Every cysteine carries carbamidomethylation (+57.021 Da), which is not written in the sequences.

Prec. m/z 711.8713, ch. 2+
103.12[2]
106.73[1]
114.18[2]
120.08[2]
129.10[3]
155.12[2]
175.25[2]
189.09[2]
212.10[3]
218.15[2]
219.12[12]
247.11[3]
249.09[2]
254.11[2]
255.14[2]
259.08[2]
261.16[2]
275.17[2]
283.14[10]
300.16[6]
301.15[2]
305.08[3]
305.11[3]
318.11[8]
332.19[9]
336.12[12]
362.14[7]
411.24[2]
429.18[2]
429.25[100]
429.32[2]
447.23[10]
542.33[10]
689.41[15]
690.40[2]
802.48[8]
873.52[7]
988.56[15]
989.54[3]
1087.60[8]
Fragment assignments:
* 120.08 = imm(F)
* 129.10 = y1-H2O
* 189.09 = b2
* 212.10 = int. PGG
* 218.15 = y2
* 219.12 = int. M[Oxidation]V-CO
* 247.11 = int. M[Oxidation]V
* 249.09 = int. TM[Oxidation]
* 261.16 = int. IF
* 275.17 = y3
* 283.14 = int. PGGA
* 300.16 = int. DAI
* 318.11 = b3-H2O
* 332.19 = y4
* 336.12 = b3
* 362.14 = int. M[Oxidation]VD
* 429.25 = y5
* 447.23 = int. DAIF
* 542.33 = y6
* 689.41 = y7
* 802.48 = y8
* 873.52 = y9
* 988.56 = y10
* 1087.60 = y11
Top hit: STM[Oxidation]VDAIFIPGGAK, 99%
PTMs: oxidation on M3; Calculated mass: 1421.7225 Da; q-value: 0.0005; Organism: Sordaria macrospora; Precursor neutral mass: 1421.728 Da; Order taken from the database: S1-T2, A13-K14

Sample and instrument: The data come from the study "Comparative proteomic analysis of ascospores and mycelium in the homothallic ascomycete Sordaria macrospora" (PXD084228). Taxon: Sordaria macrospora. Sample details: genotype: wild type; medium: SWG medium. Digested with trypsin. Data were collected with HCD fragmentation on Q Exactive HF.